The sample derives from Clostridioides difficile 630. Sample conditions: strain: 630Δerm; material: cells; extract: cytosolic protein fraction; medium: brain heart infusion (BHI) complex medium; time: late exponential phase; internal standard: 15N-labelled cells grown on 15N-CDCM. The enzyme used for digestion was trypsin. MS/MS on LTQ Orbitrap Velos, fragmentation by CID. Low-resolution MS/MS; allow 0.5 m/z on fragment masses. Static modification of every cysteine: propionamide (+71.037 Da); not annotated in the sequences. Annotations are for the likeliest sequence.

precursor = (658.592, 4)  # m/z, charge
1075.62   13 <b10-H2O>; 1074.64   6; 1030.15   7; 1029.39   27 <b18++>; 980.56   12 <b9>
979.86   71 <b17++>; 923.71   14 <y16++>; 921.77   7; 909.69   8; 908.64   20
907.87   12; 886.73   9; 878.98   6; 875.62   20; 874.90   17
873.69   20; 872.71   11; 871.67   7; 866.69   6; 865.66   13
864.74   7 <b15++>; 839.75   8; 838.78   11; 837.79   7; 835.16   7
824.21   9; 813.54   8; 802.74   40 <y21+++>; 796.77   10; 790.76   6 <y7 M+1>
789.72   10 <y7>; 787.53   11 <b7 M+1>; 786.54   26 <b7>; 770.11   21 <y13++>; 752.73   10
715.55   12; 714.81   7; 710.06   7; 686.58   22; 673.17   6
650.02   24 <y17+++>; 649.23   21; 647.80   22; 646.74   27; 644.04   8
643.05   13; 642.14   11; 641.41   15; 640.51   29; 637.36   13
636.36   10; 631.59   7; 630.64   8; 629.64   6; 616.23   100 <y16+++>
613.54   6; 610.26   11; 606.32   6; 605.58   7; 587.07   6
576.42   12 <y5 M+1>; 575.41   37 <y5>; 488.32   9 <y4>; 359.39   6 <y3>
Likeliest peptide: LLNKSETPPIYIKDDDDVSEALR
ID confidence: near certain, 99%
Modified residues: none | Formula: C115H187N29O41 | Monoisotopic mass: 2630.3439 Da | Bonds covered: 11 of 22 | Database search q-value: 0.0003 | Species: Clostridioides difficile | Order taken from the database: N3-E6, Y11-D15, A21-R23